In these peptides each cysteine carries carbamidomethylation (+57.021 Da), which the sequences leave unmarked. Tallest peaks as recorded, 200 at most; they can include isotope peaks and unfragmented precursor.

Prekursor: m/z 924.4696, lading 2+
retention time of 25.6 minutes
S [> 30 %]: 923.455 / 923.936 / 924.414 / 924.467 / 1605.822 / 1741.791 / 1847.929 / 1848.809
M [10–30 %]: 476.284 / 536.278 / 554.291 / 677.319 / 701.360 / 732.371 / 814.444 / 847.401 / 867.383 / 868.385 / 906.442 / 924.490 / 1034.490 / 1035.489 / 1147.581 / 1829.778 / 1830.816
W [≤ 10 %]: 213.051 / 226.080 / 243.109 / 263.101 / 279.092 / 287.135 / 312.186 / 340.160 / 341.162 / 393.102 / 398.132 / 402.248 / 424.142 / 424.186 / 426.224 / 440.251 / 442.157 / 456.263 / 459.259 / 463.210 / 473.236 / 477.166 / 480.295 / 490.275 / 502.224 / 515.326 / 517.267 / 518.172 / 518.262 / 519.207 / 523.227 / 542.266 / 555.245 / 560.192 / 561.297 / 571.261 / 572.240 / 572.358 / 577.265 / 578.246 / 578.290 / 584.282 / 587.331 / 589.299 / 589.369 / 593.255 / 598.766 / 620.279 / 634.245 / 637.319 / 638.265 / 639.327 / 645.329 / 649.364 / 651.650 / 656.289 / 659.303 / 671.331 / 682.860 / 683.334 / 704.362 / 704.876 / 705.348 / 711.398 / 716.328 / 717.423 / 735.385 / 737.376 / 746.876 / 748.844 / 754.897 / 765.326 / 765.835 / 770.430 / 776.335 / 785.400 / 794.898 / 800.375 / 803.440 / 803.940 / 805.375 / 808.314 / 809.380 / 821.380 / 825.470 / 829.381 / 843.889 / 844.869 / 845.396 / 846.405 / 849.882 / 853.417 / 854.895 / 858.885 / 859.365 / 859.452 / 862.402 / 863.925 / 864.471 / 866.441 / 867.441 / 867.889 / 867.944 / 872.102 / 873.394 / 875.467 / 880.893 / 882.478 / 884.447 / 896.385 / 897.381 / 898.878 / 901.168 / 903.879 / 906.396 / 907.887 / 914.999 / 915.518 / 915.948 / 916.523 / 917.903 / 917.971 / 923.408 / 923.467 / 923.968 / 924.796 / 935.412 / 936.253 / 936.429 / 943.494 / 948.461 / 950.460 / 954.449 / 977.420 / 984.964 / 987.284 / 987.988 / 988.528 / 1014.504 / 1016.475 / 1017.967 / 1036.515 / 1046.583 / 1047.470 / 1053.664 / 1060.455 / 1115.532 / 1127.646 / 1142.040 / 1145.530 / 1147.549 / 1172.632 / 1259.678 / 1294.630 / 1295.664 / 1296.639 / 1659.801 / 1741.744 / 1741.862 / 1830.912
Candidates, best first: {"NQPTLFISTNSGPSAASR": "near certain"}
Modifications: none; Molecular formula: C78H126N24O28; Calculated monoisotopic mass: 1846.9173 Da; Explained intensity: 31%; Bond coverage: 9 of 17; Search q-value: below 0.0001; From protein: TGF-beta-activated kinase 1 and MAP3K7-binding protein 2 (Tab2, Q99K90); Protein's organism: Mus musculus; Precursor neutral mass: 1846.925 Da; Order not shown by the fragments: S8-T9, N10-S11, G12-R18
Annotation: {"226.080": "b2-NH3", "243.109": "b2", "340.160": "b3", "424.186": "b4-NH3", "440.251": "QPTL internal", "459.259": "PTLF internal", "536.278": "b5-H2O", "554.291": "b5", "645.329": "y7", "701.360": "b6", "704.362": "y14²⁺", "794.898": "y16-NH3²⁺", "814.444": "b7", "829.381": "y9-NH3", "846.405": "y9", "867.441": "y17²⁺", "867.944": "y17²⁺ isotope", "884.447": "b8-NH3", "915.948": "prec-NH3²⁺", "924.467": "prec²⁺", "1016.475": "y11-H2O", "1034.490": "y11", "1035.489": "y11 isotope", "1294.630": "y13", "1605.822": "y16", "1847.929": "prec"}

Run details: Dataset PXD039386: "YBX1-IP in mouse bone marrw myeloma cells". Sample: Mus musculus. The sample: material: bone marrow myeloma cells; treatment: immunoprecipitation with anti-YBX1 antibody; extract: YBX1 immunoprecipitate, in-gel trypsin digest. Protease for the digest: trypsin. The fragmentation method was CID, and the measurements were made on Q Exactive HF.